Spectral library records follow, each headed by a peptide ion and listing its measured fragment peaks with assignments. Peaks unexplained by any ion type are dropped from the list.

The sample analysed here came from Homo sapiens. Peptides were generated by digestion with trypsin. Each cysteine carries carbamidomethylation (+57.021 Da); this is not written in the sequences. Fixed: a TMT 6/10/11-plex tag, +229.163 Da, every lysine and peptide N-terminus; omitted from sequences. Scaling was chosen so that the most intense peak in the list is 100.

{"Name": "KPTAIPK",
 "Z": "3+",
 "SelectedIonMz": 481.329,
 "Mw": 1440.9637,
 "peaks": [[969.649,7,"b5"],[941.654,2,"a5"],[855.550,11,"y6"],[785.529,2,"b3"],[721.489,100,"precursor++"],[657.449,1,"y4"],[587.428,17,"b1"],[559.433,6,"a1"],[485.328,3,"b5++"],[473.328,32,"y2"],[428.786,4,"b4++"],[393.267,2,"b3++"],[376.275,5,"y1"],[359.250,1,"y1-NH3"],[294.217,2,"b1++"],[230.170,43,"whole tag"]]}
Assignment confidence: very likely